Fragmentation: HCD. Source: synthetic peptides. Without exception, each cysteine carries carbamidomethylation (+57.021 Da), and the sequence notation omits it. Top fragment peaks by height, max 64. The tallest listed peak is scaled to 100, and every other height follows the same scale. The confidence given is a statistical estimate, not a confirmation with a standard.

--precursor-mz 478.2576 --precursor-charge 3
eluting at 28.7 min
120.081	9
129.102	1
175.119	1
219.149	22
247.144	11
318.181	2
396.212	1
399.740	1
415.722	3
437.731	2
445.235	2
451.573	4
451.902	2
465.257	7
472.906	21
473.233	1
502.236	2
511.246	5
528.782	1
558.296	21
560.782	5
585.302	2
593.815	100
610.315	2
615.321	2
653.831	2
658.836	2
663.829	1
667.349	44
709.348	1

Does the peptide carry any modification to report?
Negative.

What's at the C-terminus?
Arginine, symbol R.

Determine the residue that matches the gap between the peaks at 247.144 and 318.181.
The residue matching the gap of 71.037 is alanine (A), residue mass 71.037.

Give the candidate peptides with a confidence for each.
{"VFAWVYRHQAR": "99%"}

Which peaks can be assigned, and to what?
y1 +R (175.119); y6++ (415.722); y7++ +V (465.257); y8++ +W (558.296); y9++ +A (593.815); y9+++ (396.212); y10++ +F (667.349); y10+++ (445.235); b2 +VF (247.144); b3 +A (318.181); y10-NH3++ (658.836); b9-H2O++ (585.302); a2 (219.149); imm F (120.081)